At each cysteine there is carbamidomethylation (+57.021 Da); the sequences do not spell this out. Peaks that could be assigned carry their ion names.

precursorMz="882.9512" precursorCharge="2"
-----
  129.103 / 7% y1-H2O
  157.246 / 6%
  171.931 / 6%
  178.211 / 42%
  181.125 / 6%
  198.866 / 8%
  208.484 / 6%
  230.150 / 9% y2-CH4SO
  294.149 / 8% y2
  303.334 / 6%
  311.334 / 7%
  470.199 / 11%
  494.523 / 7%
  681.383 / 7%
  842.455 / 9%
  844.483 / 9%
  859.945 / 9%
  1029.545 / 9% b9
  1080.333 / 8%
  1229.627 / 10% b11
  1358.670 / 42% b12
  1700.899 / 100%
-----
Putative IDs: {"ERLFAVQNAAEELM(ox)K": "90%"}
Theoretical neutral mass: 1763.8876 Da
Explained intensity: 26%
Bond coverage: 4 of 14
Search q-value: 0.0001
Measured neutral mass: 1763.888 Da

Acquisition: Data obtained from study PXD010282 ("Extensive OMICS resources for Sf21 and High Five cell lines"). Organisms in this study: Spodoptera frugiperda and Trichoplusia ni. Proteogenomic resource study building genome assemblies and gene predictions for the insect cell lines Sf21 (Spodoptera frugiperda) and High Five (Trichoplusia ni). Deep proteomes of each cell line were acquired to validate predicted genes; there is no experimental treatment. Recorded for this sample: strain: High Five; material: cells; extract: tryptic peptides, high pH reversed-phase prefractionated; method: MaxQuant Andromeda peak list, HCD FTMS. Protein digestion was performed with trypsin. Fragment peaks have been charge-reduced to 1+ wherever their charge could be determined.